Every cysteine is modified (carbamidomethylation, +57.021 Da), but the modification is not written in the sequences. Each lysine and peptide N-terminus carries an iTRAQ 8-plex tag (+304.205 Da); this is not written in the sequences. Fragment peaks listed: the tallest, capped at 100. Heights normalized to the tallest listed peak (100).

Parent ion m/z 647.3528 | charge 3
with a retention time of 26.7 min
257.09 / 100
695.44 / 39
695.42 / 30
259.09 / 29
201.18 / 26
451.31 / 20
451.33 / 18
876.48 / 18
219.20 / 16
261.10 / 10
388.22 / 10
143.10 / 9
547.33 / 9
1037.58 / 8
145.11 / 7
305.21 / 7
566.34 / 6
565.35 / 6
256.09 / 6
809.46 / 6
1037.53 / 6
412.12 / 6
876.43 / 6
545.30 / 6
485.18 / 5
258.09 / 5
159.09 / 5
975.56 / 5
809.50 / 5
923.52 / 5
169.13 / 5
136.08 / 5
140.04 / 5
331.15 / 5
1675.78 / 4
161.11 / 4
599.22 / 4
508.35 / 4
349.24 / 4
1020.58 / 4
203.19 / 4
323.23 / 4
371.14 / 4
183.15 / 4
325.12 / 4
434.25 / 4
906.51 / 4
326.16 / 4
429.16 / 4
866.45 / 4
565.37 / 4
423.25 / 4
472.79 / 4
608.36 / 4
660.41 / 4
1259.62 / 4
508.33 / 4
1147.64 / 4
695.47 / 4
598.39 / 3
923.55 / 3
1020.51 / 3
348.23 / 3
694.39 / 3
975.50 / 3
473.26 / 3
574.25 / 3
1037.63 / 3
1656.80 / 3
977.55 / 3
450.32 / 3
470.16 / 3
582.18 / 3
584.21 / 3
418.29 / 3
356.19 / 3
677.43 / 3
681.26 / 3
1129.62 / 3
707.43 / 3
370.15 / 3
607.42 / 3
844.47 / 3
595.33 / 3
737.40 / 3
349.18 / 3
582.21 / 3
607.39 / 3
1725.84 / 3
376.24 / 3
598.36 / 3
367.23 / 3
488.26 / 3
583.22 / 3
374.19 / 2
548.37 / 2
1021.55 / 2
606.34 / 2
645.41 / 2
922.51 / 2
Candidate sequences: {"ELVDDVVEGN(+0.98)GGK": "50%", "anything else": "50%"}
Neutral mass: 1939.037 Da
Ions assigned:
305.21 cleaved tag
434.25 b1
451.33 y1
508.35 y2
547.33 b2
565.37 y3
737.40 y5
866.45 y6
876.48 b5

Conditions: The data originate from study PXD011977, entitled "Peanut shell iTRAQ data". The sample was sourced from Arachis hypogaea. Experimental condition: run type: fraction series; material: shell; extract: high-pH reversed-phase peptide fraction; itraq channels: mixed treatment conditions. Digest: trypsin. Data acquired on TripleTOF 5600.